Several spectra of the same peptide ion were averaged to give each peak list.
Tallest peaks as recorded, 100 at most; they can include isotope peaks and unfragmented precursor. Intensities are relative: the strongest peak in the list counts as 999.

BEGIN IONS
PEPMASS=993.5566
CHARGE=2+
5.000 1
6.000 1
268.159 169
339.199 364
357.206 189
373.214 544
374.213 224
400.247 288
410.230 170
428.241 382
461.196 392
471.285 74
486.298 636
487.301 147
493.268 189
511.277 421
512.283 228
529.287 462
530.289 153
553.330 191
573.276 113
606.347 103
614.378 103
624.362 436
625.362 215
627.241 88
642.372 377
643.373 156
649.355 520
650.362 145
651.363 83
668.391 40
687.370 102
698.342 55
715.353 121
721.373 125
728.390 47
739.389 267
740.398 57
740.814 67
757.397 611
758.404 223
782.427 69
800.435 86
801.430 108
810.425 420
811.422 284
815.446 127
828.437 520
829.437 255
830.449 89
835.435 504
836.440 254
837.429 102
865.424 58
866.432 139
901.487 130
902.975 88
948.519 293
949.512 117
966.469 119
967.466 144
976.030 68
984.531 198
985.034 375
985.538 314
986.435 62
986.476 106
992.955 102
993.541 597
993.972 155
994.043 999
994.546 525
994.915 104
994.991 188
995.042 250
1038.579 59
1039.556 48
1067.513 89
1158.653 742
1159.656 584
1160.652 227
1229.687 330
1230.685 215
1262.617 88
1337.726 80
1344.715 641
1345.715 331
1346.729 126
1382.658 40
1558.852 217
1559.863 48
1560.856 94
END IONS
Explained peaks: 373.21 y3 +PTR, 486.30 y4 +L, 649.36 y5 +Y, 835.44 y6 +W, 948.52 y7 +L, 1158.65 y9 +PI, 1229.69 y10 +A, 1344.72 y11 +D, 1558.85 y13 +TL, 815.45 y14(2+) +A, 901.49 y16(2+) +TA, 357.21 b4, 428.24 b5 +A, 529.29 b6 +T, 642.37 b7 +L, 757.40 b8 +D, 828.44 b9 +A, 1038.58 b11 +PI, 1337.73 b13 +LW, 606.35 y10-H2O(2+), 268.16 b3-H2O, 339.20 b4-H2O, 410.23 b5-H2O, 511.28 b6-H2O, 624.36 b7-H2O, 739.39 b8-H2O, 810.43 b9-H2O, 400.25 a5, 614.38 a7, 800.44 a9, 984.53 p-H2O(2+), 985.03 p-NH3(2+), 993.54 p(2+), 374.21 y3 iso1, 487.30 y4 iso1, 512.28 b6-H2O iso1, 530.29 b6 iso1, 625.36 b7-H2O iso1, 643.37 b7 iso1, 650.36 y5 iso1, 651.36 y5 iso2, 740.40 b8-H2O iso1, 758.40 b8 iso1, 811.42 b9-H2O iso1, 829.44 b9 iso1, 830.45 b9 iso2, 836.44 y6 iso1, 949.51 y7 iso1, 985.54 p-NH3(2+) iso1, 994.04 p(2+) iso1, 994.55 p(2+) iso2, 995.04 p(2+) iso3, 1159.66 y9 iso1, 1160.65 y9 iso2, 1230.69 y10 iso1, 1345.72 y11 iso1, 1346.73 y11 iso2, 1559.86 y13 iso1
Putative IDs:
* LATAATLDAPILWYLPTR, probability 99%
Modified residues: none | Share of listed intensity explained: 83% | Cleavages seen: 12 of 17 | Residues whose order the peaks leave open: L1-A2, T3-A4, P10-I11, P16-R18

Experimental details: The sample derives from Zea mays. Fragmentation type: CID.